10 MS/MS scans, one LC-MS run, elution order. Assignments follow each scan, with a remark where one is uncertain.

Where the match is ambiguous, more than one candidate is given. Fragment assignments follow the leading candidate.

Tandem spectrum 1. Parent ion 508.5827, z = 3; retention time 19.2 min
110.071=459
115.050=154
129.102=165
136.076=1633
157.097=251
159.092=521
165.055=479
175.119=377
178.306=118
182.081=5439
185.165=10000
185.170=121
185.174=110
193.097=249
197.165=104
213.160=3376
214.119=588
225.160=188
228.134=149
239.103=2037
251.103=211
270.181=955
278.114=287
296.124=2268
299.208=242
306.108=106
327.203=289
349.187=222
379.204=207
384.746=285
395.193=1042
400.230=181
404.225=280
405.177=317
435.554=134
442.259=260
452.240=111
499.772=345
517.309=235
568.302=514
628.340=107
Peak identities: imm(H) (110.07); imm(W) (159.09); y1 (175.12); y9³⁺ (379.20); y6²⁺ (384.75); y3 (400.23); y7²⁺ (442.26); y8²⁺ (499.77); y9²⁺ (568.30)
ID: DSWHDDLVRPQR - 90%

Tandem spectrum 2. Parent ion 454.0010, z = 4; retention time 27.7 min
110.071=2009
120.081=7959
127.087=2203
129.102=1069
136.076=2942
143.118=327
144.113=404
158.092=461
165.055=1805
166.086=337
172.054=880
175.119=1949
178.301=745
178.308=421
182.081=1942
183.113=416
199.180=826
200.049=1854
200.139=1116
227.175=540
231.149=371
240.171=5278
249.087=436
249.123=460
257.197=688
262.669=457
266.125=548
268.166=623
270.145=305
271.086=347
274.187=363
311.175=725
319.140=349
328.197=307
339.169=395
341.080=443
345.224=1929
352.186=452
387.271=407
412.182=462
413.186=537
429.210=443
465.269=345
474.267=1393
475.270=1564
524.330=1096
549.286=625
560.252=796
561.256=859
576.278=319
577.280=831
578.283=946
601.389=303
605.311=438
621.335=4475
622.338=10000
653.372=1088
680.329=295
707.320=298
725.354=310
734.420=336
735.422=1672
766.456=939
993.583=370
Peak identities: imm(H) (110.07); y1-NH3 (158.09); y1 (175.12); a2 (200.14); y4²⁺ (262.67); y2 (274.19); b4-NH3 (339.17); y3 (387.27); y4 (524.33); y5 (653.37); y6 (766.46); y9 (993.58)
ID: NLAGHAAGQGGLLEHLVR - 90%

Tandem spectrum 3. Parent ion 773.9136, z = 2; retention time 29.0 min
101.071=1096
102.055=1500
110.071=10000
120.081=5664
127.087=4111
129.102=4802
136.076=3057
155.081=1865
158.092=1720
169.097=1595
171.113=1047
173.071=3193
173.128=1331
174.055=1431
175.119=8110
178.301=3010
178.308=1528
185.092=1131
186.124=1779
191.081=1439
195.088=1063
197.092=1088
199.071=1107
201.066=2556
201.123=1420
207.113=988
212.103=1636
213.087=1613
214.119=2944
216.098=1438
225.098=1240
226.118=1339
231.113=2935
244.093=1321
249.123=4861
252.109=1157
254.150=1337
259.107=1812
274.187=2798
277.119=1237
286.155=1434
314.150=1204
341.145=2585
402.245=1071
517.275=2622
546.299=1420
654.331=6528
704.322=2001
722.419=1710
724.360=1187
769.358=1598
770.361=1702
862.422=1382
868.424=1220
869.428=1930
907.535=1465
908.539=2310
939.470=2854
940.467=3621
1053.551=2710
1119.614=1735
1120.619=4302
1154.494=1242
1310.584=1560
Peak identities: imm(F) (120.08); y1-NH3 (158.09); y1 (175.12); a2 (186.12); b2-NH3 (197.09); b2 (214.12); y6 (722.42); y8 (907.54); y10 (1119.61)
ID: VNVDPDGKFVISTR - 60% / anything else - 40%

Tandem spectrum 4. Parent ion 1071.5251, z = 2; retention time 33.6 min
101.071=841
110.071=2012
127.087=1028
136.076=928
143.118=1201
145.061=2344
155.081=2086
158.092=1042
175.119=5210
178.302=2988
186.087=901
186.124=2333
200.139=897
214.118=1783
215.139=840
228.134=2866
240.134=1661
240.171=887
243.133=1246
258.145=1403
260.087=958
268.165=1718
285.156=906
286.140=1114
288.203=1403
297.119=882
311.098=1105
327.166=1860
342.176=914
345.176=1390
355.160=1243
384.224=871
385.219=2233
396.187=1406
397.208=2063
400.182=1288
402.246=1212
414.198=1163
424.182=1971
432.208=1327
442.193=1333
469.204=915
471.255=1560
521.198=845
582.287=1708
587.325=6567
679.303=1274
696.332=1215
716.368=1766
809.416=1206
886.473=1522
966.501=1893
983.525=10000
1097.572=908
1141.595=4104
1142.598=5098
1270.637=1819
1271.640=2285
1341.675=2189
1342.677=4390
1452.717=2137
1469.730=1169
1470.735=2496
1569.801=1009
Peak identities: imm(Q) (101.07); y1-NH3 (158.09); y1 (175.12); internal SN[+0.9840]G (260.09); internal PGI (268.17); internal GIN (285.16); internal N[+0.9840]GI (286.14); y2 (288.20); internal NVQ (342.18); internal GINV (384.22); y3-NH3 (385.22); internal PGIE (397.21); internal N[+0.9840]GIN (400.18); y3 (402.25); b5-H2O (442.19); internal PGIEGQ (582.29); y5 (587.33); y6 (716.37); y8 (886.47); y9-NH3 (966.50); y9 (983.53); y11 (1141.60); y11+i (1142.60); y12 (1270.64); y12+i (1271.64); y13 (1341.68); y14-NH3 (1452.72); y14 (1469.73)
ID: SSN[+0.9840]GINVQAEGTPGIEGQNIR - 85% / SSNGIN[+0.9840]VQAEGTPGIEGQNIR - 10%
The site of the modification is ambiguous.

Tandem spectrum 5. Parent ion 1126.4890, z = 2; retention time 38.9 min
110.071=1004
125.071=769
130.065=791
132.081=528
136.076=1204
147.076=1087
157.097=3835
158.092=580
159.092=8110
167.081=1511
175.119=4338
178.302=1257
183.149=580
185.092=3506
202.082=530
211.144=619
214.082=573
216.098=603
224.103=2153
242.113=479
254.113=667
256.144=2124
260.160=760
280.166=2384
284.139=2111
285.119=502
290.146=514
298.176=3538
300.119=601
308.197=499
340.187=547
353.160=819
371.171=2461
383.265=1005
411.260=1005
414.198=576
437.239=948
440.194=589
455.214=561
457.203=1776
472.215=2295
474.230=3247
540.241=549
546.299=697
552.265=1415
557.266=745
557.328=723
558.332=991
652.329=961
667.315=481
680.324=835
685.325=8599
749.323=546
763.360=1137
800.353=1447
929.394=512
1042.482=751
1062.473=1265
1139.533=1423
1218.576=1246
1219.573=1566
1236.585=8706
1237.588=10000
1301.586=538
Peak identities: imm(Y) (136.08); a2 (157.10); y1-NH3 (158.09); imm(W) (159.09); b2-H2O (167.08); y1 (175.12); b2 (185.09); y2 (290.15); internal PSD (300.12); internal PPL (308.20); internal PLE (340.19); b3-H2O (353.16); b3 (371.17); internal PPLE (437.24); b4-H2O (440.19); internal PLED (455.21); y4-NH3 (457.20); y4 (474.23); internal PPLED (552.27); y5-CH4SO (557.27); y7-CH4SO (685.33); y7 (749.32); y8-CH4SO (800.35); y9-CH4SO (929.39); y10-CH4SO (1042.48); y11-CH4SO (1139.53); y12-CH4SO (1236.59); y12-CH4SO+i (1237.59)
ID: SPWSNTYDPPLEDGAM[+15.9949]PSDR at M+1 - 60% / anything else - 40%

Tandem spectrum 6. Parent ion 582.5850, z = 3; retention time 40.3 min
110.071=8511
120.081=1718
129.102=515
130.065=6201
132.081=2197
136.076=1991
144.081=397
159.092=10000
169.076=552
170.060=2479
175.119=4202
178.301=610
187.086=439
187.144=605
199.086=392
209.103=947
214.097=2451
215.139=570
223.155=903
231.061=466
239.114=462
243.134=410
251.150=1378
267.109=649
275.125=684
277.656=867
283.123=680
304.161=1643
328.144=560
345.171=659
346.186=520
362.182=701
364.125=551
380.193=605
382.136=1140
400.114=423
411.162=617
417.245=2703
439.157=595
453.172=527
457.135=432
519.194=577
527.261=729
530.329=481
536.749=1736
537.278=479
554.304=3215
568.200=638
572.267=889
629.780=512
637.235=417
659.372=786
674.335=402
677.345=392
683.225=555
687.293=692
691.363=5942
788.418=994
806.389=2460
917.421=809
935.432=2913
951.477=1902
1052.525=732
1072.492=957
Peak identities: imm(H) (110.07); imm(W) (159.09); y1 (175.12); internal AH (209.10); internal IE-CO (215.14); internal HI-CO (223.16); internal DD (231.06); internal HE-CO (239.11); internal IE (243.13); internal HI (251.15); internal HE (267.11); internal HH (275.13); y4²⁺ (277.66); y2 (304.16); a2 (345.17); y5²⁺ (346.19); internal HIE-H2O (362.18); internal HED-H2O (364.13); internal HIE (380.19); internal HED (382.14); y3 (417.25); internal DDAH (439.16); internal DAHE (453.17); b8-H2O²⁺ (519.19); y8²⁺ (536.75); y4-NH3 (537.28); y4 (554.30); y9²⁺ (572.27); y10²⁺ (629.78); y5-NH3 (674.34); y11²⁺ (687.29); y5 (691.36); y6 (806.39); y7-H2O (917.42); y7 (935.43); y8 (1072.49)
ID: WWDDAHEDHHIER - 99%

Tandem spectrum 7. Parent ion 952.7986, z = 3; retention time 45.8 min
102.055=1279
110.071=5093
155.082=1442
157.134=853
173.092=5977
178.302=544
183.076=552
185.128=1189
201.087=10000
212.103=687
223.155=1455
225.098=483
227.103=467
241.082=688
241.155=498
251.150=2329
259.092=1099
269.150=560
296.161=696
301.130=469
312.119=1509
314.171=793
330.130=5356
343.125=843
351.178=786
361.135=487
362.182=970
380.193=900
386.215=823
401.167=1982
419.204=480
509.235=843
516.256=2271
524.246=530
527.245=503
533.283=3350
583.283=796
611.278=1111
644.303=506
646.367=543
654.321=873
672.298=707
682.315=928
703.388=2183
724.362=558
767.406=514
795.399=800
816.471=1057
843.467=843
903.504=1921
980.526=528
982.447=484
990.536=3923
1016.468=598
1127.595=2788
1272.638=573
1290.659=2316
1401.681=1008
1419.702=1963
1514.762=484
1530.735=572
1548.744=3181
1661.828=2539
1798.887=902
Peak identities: imm(E) (102.06); imm(H) (110.07); internal AL-CO (157.13); a2 (173.09); b2-H2O (183.08); internal AL (185.13); b2 (201.09); internal PN (212.10); internal LH-CO (223.16); internal HS (225.10); internal EE-H2O (241.08); internal LH (251.15); internal EE (259.09); internal EAL-H2O (296.16); internal YH (301.13); b3-H2O (312.12); internal EAL (314.17); b3 (330.13); internal SGSE (361.14); internal ELH-H2O (362.18); internal ELH (380.19); b4 (401.17); y3-NH3 (419.20); internal HLEE (509.24); y4-NH3 (516.26); y4 (533.28); y5 (646.37); y6 (703.39); y7 (816.47); y8 (903.50); y9 (990.54); y10 (1127.60); y11-H2O (1272.64); y11 (1290.66); y12-H2O (1401.68); y12 (1419.70); y13-H2O (1530.74); y13 (1548.74); y14 (1661.83); y15 (1798.89)
ID: AEEALASGSELHLEEYHSSLGLPNRF - 99%

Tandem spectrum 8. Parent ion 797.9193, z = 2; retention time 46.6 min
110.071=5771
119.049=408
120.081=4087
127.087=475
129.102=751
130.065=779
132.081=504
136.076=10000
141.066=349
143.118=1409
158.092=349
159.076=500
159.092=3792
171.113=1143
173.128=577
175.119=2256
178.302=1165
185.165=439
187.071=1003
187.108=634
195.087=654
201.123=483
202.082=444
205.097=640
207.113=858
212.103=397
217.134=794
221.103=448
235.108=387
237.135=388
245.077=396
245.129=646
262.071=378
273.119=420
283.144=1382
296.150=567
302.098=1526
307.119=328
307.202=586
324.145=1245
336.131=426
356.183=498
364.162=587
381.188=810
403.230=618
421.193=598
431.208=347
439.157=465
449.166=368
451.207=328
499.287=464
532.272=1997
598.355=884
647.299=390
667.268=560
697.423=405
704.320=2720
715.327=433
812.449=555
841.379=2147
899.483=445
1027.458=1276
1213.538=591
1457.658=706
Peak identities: imm(Y) (136.08); b5 (499.29); b6 (598.36); b7 (697.42); b8 (812.45); b9 (899.48)
ID: KAEVAVVDSLSLSNY - 60% / anything else - 40%

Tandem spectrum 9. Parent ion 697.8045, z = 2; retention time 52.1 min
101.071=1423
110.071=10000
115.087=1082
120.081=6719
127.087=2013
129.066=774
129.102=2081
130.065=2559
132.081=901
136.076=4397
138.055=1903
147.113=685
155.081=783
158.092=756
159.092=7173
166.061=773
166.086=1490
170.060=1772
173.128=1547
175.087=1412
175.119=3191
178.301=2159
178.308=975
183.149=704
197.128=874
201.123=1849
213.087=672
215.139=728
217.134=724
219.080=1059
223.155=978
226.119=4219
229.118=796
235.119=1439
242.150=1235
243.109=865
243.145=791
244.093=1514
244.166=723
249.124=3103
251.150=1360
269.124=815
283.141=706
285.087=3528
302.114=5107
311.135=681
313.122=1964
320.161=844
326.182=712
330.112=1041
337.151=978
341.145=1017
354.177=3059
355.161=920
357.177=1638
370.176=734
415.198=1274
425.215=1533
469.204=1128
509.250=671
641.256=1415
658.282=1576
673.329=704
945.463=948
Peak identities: imm(Q) (101.07); imm(F) (120.08); imm(W) (159.09); y1 (166.09); y2-CH4SO (249.12); b2 (302.11); y2 (313.12); y3-CH4SO (320.16); internal QDP (341.15); internal PQQ (354.18); internal DIQ (357.18); b3 (415.20); internal PQQA (425.22); internal QDPQ (469.20); b5-NH3 (641.26); b5 (658.28); y6-CH4SO (673.33)
ID: WDIQDPQQAM[+15.9949]F - 75% / anything else - 25%

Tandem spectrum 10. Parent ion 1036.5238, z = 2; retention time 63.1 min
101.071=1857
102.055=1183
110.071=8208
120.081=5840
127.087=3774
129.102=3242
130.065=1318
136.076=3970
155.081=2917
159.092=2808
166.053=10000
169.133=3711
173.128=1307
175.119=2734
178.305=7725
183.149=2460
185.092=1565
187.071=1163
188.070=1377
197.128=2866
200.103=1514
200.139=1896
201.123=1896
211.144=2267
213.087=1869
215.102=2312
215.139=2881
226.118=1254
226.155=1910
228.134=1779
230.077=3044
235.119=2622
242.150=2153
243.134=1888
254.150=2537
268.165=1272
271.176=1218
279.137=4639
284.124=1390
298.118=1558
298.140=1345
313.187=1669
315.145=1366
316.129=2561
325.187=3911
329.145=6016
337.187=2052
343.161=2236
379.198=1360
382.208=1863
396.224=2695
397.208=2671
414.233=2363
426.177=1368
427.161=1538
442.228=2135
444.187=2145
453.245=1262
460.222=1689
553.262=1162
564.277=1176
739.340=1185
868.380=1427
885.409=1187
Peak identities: imm(Q) (101.07); imm(E) (102.06); imm(W) (159.09); y1 (166.05); b2 (215.10); y2-CH4SO (215.14); internal GPV (254.15); y2 (279.14); internal EGP (284.12); internal QAL (313.19); internal PVQ (325.19); b3 (329.15); internal DNI (343.16); internal GPVQ (382.21); internal PVQA (396.22); a4 (414.23); internal QWE-H2O (426.18); b4 (442.23); internal QWE (444.19); y4-H2O (460.22); b5-NH3 (553.26); b6-NH3 (739.34); b7-NH3 (868.38); b7 (885.41)
ID: VDNIQWEILTEGPVQALM[+15.9949] - 70% / anything else - 30%

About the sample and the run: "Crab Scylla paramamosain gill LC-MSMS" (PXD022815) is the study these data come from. The biological source of the sample is Scylla paramamosain. Gill proteins extracted with 8 M urea and sonication, cleaned up, separated by SDS-PAGE in five fractions, in-gel trypsin digestion, fractions pooled; C18 nanoLC with 194 min gradient on Orbitrap Fusion Lumos, DDA HCD; MaxQuant LFQ. The sample was digested using trypsin. Acquisition details: instrument Orbitrap Fusion Lumos, fragmentation HCD.